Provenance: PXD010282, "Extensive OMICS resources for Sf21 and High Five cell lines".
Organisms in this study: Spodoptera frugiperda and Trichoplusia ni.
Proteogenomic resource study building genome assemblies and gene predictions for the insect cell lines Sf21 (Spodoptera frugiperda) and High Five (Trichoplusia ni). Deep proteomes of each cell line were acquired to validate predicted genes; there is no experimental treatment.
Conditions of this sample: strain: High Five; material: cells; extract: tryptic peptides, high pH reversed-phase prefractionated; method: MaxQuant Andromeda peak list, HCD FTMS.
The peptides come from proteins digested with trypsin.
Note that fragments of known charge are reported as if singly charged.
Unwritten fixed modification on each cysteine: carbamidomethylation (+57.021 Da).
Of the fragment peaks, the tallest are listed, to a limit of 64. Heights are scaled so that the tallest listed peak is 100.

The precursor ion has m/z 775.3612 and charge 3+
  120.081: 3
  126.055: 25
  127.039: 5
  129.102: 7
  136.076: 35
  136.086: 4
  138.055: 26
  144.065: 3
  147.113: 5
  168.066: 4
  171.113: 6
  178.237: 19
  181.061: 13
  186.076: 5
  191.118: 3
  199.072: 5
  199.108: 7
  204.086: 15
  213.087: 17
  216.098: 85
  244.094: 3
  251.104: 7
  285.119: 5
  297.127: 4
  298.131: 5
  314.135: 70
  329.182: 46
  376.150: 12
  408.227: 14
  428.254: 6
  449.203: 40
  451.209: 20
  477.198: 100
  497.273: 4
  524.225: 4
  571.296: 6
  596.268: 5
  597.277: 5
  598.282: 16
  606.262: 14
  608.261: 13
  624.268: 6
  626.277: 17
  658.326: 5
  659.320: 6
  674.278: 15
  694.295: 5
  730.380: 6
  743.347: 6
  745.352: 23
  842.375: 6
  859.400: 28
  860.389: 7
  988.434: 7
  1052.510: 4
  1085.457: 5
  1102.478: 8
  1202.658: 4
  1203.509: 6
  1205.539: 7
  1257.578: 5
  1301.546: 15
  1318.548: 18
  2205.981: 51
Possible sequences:
1) SQLVSQSYLDTNENSSYNFK	0.99
Chemical formula: C100H150N26O38 | Calculated mass: 2323.0604 Da | Backbone bonds with an ion: 14 of 19 | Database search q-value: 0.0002 | From protein: Upstream stimulatory factor 2 isoform X1 (LOC113495652, A0A7E5VPP0) | Neutral mass: 2323.062 Da | Order not shown by the fragments: S1-Q2, S5-S7, Y8-L9, N18-F19
Identified fragments: 120.081 Imm-F, 129.102 y1-18, 136.076 Imm-Y, 147.113 y1, 199.072 b2-17, 216.098 b2, 329.182 b3, 408.227 y3, 428.254 b4, 497.273 b5-18, 571.296 y4, 658.326 y5, 730.380 b7, 745.352 y6, 842.375 y7-17, 859.400 y7, 988.434 y8, 1085.457 y9-17, 1102.478 y9, 1203.509 y10, 1301.546 y11-17, 1318.548 y11